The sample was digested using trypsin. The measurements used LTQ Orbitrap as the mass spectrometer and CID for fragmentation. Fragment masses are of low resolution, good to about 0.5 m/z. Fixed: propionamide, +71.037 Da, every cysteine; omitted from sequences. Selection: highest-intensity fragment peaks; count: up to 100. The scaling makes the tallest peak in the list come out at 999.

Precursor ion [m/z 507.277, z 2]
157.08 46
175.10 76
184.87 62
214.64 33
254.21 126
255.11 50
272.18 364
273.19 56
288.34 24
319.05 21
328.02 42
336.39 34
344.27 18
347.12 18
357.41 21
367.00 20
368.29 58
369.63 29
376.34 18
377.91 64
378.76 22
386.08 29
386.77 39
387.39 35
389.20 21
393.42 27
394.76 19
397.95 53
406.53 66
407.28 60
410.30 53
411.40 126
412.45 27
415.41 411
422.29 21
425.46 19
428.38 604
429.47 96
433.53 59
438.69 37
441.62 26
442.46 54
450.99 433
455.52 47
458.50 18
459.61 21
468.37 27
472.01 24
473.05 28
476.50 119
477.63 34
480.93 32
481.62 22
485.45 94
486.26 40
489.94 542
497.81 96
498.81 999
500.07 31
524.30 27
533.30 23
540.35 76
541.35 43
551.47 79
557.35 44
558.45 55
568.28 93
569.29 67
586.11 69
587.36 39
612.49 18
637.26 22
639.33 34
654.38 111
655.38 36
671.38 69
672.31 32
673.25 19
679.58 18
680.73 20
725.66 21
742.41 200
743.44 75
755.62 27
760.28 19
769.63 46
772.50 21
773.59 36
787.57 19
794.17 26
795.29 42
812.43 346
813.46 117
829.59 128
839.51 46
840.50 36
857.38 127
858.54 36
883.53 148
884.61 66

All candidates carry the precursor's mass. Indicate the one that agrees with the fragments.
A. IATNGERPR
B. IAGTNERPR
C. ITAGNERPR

Answer B: IAGTNERPR. b and y ion matches: 11 for A, 15 for B and 11 for C.

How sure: 0.99
Peak annotations: 428.38 is y3 | 450.99 is y8(2+) | 415.41 is y7(2+) | 272.18 is y2 | 812.43 is y7-NH3 | 742.41 is b7 | 883.53 is y8-NH3 | 829.59 is y7 | 254.21 is y2-H2O | 411.40 is y3-NH3 or b8-H2O(2+) | 813.46 is y7-NH3 13C | 654.38 is y5-NH3 | 429.47 is y3 13C | 568.28 is b6-H2O | 175.10 is y1 | 743.44 is b7 13C | 671.38 is y5 | 884.61 is y8-NH3 13C | 839.51 is b8 | 557.35 is y4 | 655.38 is y5-NH3 13C | 672.31 is y5 13C | 772.50 is y6